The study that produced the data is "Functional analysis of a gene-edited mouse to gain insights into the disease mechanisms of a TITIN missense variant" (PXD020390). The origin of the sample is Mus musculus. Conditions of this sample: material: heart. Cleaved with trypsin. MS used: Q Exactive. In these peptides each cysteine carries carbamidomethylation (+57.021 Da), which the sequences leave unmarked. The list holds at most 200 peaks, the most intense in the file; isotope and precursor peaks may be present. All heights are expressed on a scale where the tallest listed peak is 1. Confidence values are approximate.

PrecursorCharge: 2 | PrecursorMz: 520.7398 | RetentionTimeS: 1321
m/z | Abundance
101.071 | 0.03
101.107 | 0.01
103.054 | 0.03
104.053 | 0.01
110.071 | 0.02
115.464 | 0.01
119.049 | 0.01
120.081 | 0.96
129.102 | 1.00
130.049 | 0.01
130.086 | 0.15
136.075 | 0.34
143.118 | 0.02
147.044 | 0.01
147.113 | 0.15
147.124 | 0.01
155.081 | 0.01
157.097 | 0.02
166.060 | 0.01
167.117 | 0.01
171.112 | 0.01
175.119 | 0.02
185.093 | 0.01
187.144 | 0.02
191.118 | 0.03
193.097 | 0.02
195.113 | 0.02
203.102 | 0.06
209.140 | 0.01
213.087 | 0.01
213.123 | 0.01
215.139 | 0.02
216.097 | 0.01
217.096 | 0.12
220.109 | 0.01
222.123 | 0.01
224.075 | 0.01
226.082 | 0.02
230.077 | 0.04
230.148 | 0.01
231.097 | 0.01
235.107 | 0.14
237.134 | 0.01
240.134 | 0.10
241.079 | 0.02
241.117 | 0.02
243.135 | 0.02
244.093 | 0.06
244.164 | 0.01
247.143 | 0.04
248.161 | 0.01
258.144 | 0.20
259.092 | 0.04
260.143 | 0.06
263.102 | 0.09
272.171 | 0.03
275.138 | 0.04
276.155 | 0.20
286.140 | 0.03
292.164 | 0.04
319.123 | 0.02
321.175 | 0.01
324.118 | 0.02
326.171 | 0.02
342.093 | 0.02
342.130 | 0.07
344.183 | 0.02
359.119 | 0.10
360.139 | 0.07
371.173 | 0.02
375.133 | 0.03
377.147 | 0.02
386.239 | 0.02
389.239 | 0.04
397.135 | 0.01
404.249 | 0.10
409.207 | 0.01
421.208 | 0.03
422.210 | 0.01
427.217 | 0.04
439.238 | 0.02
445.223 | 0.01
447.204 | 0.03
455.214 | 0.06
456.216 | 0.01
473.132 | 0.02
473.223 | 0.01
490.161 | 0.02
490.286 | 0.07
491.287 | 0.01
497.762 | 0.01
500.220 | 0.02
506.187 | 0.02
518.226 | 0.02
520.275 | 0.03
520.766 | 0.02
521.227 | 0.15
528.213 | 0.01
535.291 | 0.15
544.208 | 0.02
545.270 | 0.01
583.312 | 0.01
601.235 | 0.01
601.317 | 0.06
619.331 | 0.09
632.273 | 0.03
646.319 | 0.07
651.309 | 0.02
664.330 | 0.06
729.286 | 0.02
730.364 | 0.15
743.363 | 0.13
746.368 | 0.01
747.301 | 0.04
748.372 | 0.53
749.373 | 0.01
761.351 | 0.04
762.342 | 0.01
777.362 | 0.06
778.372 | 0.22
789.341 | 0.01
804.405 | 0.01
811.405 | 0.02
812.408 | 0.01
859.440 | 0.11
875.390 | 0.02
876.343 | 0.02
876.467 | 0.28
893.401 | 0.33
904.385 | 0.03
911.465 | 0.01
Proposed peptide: FDNEMKEK (0.99)
PTMs: none
Elemental formula: C44H69N11O16S
Monoisotopic mass: 1039.4644 Da
Residues whose order the peaks leave open: none
Ion assignments:
imm(K)	101.11
imm(M)	104.05
imm(F)	120.08
y(1)-18	129.10
y(1)-17	130.09
y(1)	147.11
a(2)	235.11
y(2)-18	258.14
b(2)	263.10
y(2)	276.16
internal DNE	359.12
internal NEM	375.13
b(3)	377.15
y(3)-18	386.24
y(3)	404.25
y(7)^2+	447.20
internal DNEM	490.16
b(4)	506.19
internal EMKE	518.23
y(4)	535.29
y(5)-18	646.32
y(5)	664.33
y(6)-17	761.35
y(6)	778.37
y(7)-18	875.39
y(7)	893.40